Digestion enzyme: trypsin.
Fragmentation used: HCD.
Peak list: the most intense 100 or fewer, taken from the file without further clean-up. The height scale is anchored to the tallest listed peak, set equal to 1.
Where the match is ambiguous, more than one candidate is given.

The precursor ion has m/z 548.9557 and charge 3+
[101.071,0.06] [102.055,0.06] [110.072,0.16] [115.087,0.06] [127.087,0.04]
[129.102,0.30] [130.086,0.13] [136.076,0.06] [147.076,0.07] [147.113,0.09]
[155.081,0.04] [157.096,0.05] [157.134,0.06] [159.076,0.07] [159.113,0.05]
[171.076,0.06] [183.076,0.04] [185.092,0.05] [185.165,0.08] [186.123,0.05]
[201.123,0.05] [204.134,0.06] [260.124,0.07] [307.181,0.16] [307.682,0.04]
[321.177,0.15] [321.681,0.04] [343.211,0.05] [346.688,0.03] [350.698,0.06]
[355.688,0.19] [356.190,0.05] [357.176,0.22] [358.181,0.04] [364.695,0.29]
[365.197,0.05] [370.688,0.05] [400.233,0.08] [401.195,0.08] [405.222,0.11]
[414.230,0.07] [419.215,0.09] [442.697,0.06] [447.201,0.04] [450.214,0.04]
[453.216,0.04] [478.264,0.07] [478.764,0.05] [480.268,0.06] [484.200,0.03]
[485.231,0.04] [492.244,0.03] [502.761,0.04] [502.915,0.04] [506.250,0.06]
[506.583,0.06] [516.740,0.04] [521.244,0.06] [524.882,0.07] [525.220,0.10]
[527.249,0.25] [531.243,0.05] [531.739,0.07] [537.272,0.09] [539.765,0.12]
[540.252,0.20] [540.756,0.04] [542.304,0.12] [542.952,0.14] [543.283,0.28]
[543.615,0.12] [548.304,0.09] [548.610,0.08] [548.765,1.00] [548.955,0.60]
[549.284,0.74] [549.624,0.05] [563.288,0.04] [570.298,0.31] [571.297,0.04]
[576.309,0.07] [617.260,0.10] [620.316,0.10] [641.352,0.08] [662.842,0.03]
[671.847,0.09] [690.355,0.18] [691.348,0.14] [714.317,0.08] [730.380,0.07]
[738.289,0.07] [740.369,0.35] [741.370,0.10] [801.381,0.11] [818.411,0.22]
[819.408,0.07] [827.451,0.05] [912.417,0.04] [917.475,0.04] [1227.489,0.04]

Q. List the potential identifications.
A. LRFSHSVQNSERGK
How sure: confident

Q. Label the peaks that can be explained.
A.
- 147.113: y1
- 204.134: y2
- 576.309: y5
- 690.355: y6
- 818.411: y7
- 917.475: y8
- 502.761: y9 2+
- 641.352: b5
- 321.177: b5 2+
- 364.695: b6 2+
- 827.451: b7
- 414.230: b7 2+
- 478.264: b8 2+
- 129.102: y1-H2O
- 130.086: y1-NH3
- 186.123: y2-H2O
- 343.211: y3-NH3
- 801.381: y7-NH3
- 401.195: y7-NH3 2+
- 127.087: b2-NH3 2+
- 400.233: b3-NH3
- 355.688: b6-H2O 2+
- 405.222: b7-H2O 2+
- 542.952: precursor-H2O 3+
- 543.283: precursor-NH3 3+
- 548.955: precursor 3+
- 101.071: imm Q
- 102.055: imm E
- 110.072: imm H
- 321.681: b5 2+ iso1
- 356.190: b6-H2O 2+ iso1
- 365.197: b6 2+ iso1
- 478.764: b8 2+ iso1
- 543.615: precursor-NH3 3+ iso1
- 819.408: y7 iso1

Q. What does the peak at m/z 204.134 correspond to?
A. The peak at m/z 204.134 is y2: the last 2 residues (GK), charge 1+.

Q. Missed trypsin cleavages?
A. Count: 2. Location: after R2 and R12.